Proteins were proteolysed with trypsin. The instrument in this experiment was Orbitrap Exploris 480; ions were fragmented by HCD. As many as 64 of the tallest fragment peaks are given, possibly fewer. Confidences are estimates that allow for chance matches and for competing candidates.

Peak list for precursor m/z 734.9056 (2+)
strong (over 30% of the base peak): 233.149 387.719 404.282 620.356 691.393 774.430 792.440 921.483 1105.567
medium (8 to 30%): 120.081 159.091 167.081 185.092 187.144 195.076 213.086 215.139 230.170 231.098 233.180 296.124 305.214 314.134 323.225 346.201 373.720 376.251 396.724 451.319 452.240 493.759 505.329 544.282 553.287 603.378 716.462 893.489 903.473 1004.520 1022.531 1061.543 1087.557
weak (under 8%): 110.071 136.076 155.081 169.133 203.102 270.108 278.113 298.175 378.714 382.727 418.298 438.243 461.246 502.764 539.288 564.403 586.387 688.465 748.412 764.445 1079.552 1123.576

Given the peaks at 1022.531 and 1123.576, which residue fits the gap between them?
The difference is 101.045, which corresponds to threonine (T), residue mass 101.048.

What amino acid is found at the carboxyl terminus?
Leucine or isoleucine, written L/I.

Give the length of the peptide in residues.
Number of residues: 11.

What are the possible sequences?
- (+304.21)-VTDATETTITI	99%

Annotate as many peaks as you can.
[(185.092, "internal-TT-H2O"), (203.102, "internal-TT"), (213.086, "internal-TE-H2O"), (215.139, "y2-H2O"), (231.098, "internal-TE"), (233.149, "y2"), (305.214, "whole tag"), (404.282, "b1"), (505.329, "b2"), (620.356, "b3"), (691.393, "b4"), (764.445, "a5"), (774.430, "b5-H2O"), (792.440, "b5"), (893.489, "a6"), (903.473, "b6-H2O"), (921.483, "b6"), (1004.520, "b7-H2O"), (1022.531, "b7"), (1105.567, "b8-H2O"), (1123.576, "b8")]

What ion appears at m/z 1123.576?
For m/z 1123.576, the assignment is b8: the first 8 residues (VTDATETT), charge 1+.

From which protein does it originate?
Fibronectin (FN1, P02751), residues 1913 to 1923.